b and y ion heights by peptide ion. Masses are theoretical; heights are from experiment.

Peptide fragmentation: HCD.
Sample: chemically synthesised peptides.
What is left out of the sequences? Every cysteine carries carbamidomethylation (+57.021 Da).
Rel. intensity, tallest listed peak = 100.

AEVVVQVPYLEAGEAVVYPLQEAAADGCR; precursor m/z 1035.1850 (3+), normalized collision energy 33
175.119 <68.1> [y1]
201.087 <30.0> [b2]
300.155 <43.4> [b3]
392.171 <40.5> [y3]
399.224 <39.6> [b4]
594.277 <11.8> [y11++]
626.351 <32.2> [b6]
720.309 <17.4> [y7]
725.419 <24.9> [b7]
849.352 <12.6> [y8]
977.411 <12.1> [y9]
1187.547 <100.0> [y11]
1350.611 <55.1> [y12]
1449.679 <16.3> [y13]

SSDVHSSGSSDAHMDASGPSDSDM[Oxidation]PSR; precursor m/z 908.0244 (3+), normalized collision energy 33
175.071 <9.1> [b2]
175.119 <23.7> [y1]
262.151 <2.4> [y2]
290.098 <100.0> [b3]
359.204 <40.7> [y3]
389.167 <16.6> [b4]
504.209 <8.2> [y9++]
506.239 <57.7> [y4]
523.705 <4.2> [b11++]
526.226 <77.4> [b5]
532.719 <2.6> [y10++]
576.235 <3.1> [y11++]
613.258 <38.1> [b6]
627.753 <59.1> [b13++]
693.273 <13.7> [b14++]
700.290 <9.9> [b7]
708.298 <33.8> [y6]
750.786 <58.3> [b15++]
757.311 <19.4> [b8]
786.305 <28.4> [b16++]
803.317 <16.3> [y15++]
823.325 <11.5> [y7]
829.821 <7.4> [b17++]
838.836 <14.8> [y16++]
844.343 <7.6> [b9]
858.332 <13.8> [b18++]
896.349 <2.6> [y17++]
910.357 <8.4> [y8]
931.375 <3.2> [b10]
1007.410 <42.6> [y9]
1007.888 <5.2> [b21++]
1011.892 <7.8> [y20++]
1046.402 <80.8> [b11]
1051.404 <2.4> [b22++]
1055.408 <11.8> [y21++]
1064.431 <56.1> [y10]
1098.924 <34.2> [y22++]
1108.917 <5.2> [b23++]
1117.439 <97.0> [b12]
1151.463 <52.9> [y11]
1167.453 <14.4> [y23++]
1182.435 <2.3> [b24++]
1222.500 <35.1> [y12]
1254.498 <8.8> [b13]
1337.527 <42.8> [y13]
1385.539 <3.0> [b14]
1468.568 <30.6> [y14]
1500.566 <2.8> [b15]
1571.603 <4.1> [b16]
1605.627 <2.7> [y15]

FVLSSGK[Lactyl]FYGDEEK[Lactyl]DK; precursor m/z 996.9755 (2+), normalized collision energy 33
147.113 <9.0> [y1]
247.144 <100.0> [b2]
262.140 <17.7> [y2]
360.228 <13.3> [b3]
447.260 <4.4> [b4]
462.256 <40.1> [y3]
591.298 <29.7> [y4]
720.341 <30.4> [y5]
791.430 <2.4> [b7]
835.368 <13.6> [y6]
892.389 <82.1> [y7]
1055.453 <70.8> [y8]
1202.521 <76.3> [y9]
1402.637 <13.6> [y10]
1402.652 <13.6> [b12]
1459.659 <24.0> [y11]
1546.691 <26.2> [y12]
1633.723 <28.7> [y13]
1746.807 <11.5> [y14]

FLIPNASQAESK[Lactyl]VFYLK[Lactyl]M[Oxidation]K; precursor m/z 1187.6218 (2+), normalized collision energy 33
147.113 <6.6> [y1]
261.160 <100.0> [b2]
294.148 <36.7> [y2]
374.244 <3.3> [b3]
494.264 <47.5> [y3]
607.348 <36.4> [y4]
656.377 <2.7> [b6]
770.412 <28.3> [y5]
917.480 <41.7> [y6]
1001.004 <8.2> [y16++]
1016.549 <19.0> [y7]
1057.546 <3.9> [y17++]
1216.665 <6.5> [y8]
1303.697 <19.2> [y9]
1432.739 <14.2> [y10]
1503.776 <18.4> [y11]
1631.835 <5.4> [y12]
1718.867 <7.5> [y13]